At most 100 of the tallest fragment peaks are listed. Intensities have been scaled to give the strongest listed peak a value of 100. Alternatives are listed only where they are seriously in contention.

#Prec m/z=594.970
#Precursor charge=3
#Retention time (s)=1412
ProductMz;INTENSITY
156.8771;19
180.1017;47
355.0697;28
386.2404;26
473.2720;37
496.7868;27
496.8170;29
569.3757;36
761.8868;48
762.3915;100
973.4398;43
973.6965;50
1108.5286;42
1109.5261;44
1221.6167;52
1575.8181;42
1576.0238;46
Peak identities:
y4	386.2404
y5	473.2720
y10	1108.5286
y11	1221.6167
y14++	761.8868
y10 iso1	1109.5261
Ranked matches:
* LM(+15.99)TSLLDDYNKSPAAK (0.90)
Modified residues: oxidation on M2
Formula: C77H127N19O27S
Calculated mass: 1781.8870 Da
Bonds covered: 5 of 15
Source protein: Dynein heavy chain (SS50377_11139, V6M597)
Position in protein: 299-314
Protein's organism: Spironucleus salmonicida
Order taken from the database: L1-M2, T3-L5, D7-K11, P13-K16

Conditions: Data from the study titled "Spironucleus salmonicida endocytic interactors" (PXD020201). In terms of species, the sample is from Spironucleus salmonicida. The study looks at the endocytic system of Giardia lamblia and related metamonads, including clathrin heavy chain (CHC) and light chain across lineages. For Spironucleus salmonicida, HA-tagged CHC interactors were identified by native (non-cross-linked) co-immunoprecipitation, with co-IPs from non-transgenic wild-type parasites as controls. Experimental condition: extract: native anti-HA co-immunoprecipitation eluate. The peptides result from digestion with trypsin. The instrument was Orbitrap Fusion Lumos.